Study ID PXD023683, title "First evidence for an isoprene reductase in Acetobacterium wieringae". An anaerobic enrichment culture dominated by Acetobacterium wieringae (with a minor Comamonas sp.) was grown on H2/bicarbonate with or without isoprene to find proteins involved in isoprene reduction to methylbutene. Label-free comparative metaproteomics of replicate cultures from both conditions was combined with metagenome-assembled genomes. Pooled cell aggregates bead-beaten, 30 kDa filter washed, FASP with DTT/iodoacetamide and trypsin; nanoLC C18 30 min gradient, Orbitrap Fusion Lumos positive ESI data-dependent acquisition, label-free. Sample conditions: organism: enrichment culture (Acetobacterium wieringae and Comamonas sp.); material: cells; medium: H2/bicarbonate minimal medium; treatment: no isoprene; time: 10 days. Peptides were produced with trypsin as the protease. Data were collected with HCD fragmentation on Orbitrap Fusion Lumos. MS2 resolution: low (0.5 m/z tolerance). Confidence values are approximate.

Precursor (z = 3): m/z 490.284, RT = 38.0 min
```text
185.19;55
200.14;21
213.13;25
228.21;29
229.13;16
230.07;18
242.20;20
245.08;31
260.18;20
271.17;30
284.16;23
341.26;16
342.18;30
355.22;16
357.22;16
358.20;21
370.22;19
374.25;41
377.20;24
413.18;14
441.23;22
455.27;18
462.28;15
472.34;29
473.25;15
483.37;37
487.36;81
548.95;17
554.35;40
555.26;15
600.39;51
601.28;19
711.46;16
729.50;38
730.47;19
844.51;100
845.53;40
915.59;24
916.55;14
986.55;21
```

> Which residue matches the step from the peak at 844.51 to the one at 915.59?
The step is 71.08; alanine (A) has residue mass 71.04 and matches it.

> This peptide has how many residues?
A total of 14 residues.

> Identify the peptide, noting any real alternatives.
VIAAQAADELLNIK 99%

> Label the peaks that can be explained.
y2+ 260.18 | y3+ 374.25 | y4+ 487.36 | y5+ 600.39 | y6+ 729.50 | y7+ 844.51 | y8+ 915.59 | y9+ 986.55 | b2+ 213.13 | b3+ 284.16 | b4+ 355.22 | b5+ 483.37 | b6+ 554.35 | y3-NH3+ 357.22 | y6-H2O+ 711.46 | a2+ 185.19 | a5+ 455.27 | y2-H2O+ or b5++ 242.20 | b6+ iso1 555.26 | y5+ iso1 601.28 | y6+ iso1 730.47 | y7+ iso1 845.53 | y8+ iso1 916.55

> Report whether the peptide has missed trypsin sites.
No, none.

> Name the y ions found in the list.
y2, y3, y4, y5, y6, y7, y8 and y9.

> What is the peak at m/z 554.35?
m/z 554.35 is due to b6+, that is, the first 6 residues (VIAAQA), charge 1+.